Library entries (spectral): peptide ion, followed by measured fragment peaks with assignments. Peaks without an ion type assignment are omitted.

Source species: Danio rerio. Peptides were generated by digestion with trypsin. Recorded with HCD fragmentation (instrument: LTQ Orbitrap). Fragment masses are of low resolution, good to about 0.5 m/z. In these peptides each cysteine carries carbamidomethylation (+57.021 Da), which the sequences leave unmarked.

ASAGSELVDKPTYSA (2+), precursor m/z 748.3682
<pre>
136.13[29] <imm(Y)>
158.97[23] <b2>
177.14[36] <y2>
212.13[26] <b3-H2O>
287.08[26] <b4>
346.06[20] <a5>
356.10[14] <b5-H2O>
485.20[37] <b6-H2O>
538.21[68] <y5>
616.19[22] <b7>
666.36[29] <y6>
704.32[42] <b14²⁺ or y14-H2O²⁺>
739.47[52] <parent-H2O²⁺>
781.32[74] <y7>
880.39[100] <y8>
881.36[22] <y8 isotope>
993.54[83] <y9>
994.59[22] <y9 isotope>
1104.53[12] <y10-H2O>
1122.52[31] <y10>
1123.62[19] <y10 isotope>
1156.56[16] <b12>
1157.75[11] <b12 isotope>
1209.63[20] <y11>
1266.59[46] <y12>
1319.69[9] <b13>
1337.67[11] <y13>
</pre>
Match probability: 99%

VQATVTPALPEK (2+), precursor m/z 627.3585
<pre>
129.18[21] <y1-H2O>
147.16[17] <y1>
200.16[16] <a2>
211.08[23] <b2-NH3>
228.13[41] <b2>
299.22[18] <b3>
355.18[11] <y3-H2O>
373.31[55] <y3>
382.20[9] <b4-H2O>
400.35[16] <b4>
468.30[11] <y4-H2O>
618.39[30] <parent-H2O²⁺>
636.44[12] <y6-H2O>
654.37[70] <y6>
755.45[59] <y7>
854.39[23] <y8>
855.50[9] <y8 isotope>
955.62[49] <y9>
956.50[16] <y9 isotope>
1008.55[14] <y10-H2O>
1026.56[100] <y10>
1027.51[57] <y10 isotope>
1137.61[8] <y11-NH3>
1138.58[5] <y11-NH3 isotope>
</pre>
Match probability: 99%

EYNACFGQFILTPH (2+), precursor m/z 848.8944
<pre>
136.14[41] <imm(Y)>
156.08[62] <y1>
235.09[66] <y2-H2O>
253.10[100] <y2>
265.13[33] <a2>
293.18[19] <b2>
354.21[45] <y3>
355.25[13] <y3 isotope>
389.13[56] <b3-H2O>
407.17[18] <b3>
460.17[31] <b4-H2O>
467.34[19] <y4>
478.21[24] <b4>
580.51[20] <y5>
610.37[14] <y10²⁺ or a5>
727.52[19] <y6>
767.45[11] <b6-H2O>
912.46[30] <y8>
913.43[16] <y8 isotope>
1059.53[39] <y9>
1060.54[27] <y9 isotope>
1219.65[20] <y10>
1220.62[11] <y10 isotope>
1290.59[17] <y11>
1315.61[16] <a11>
1404.69[9] <y12>
</pre>
Match probability: 99%